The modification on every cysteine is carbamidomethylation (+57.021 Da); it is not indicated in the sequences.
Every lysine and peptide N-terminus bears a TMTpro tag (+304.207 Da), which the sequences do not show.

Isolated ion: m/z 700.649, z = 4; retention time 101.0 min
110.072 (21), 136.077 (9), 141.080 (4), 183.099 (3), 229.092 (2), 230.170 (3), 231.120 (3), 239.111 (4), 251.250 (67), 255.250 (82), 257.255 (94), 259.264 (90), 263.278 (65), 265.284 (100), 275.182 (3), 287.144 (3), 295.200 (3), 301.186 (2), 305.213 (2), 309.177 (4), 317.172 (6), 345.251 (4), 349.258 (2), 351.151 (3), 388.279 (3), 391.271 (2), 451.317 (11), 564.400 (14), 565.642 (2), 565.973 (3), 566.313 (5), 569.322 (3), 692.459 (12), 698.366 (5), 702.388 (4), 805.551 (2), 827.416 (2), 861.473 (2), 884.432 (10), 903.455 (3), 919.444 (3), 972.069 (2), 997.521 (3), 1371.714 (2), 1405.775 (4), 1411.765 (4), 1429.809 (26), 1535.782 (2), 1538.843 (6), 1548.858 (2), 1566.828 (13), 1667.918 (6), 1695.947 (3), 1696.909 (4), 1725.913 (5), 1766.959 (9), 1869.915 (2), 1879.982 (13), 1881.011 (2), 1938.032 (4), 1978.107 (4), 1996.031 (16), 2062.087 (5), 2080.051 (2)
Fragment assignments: y1+ +K 451.317, y2+ +L 564.400, y3+ +Q 692.459, y4+ +L 805.551, b2+ +TY 569.322, b3+ +E 698.366, b4+ +E 827.416, b5+ +G 884.432, b6+ +L 997.521, b7+ +K 1429.809, b9+ +HE 1695.947, b9+++ 565.973, b10+ +A 1766.959, b11+ +N 1881.011, b8-H2O+ 1548.858, a9+ 1667.918, Imm-H 110.072, Imm-Y 136.077, intact tag 305.213, b9+++ isotope 566.313
Best match: TYEEGLKHEANNLQLK, probability 99%
PTMs: only the fixed ones | Bond coverage: 13 of 15 | Order not fixed by the main ion series: T1-Y2, H8-E9

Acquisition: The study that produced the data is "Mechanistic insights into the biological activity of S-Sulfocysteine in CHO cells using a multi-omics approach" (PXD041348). Source species: Cricetulus griseus. Protease used: trypsin. Data were collected on timsTOF Pro.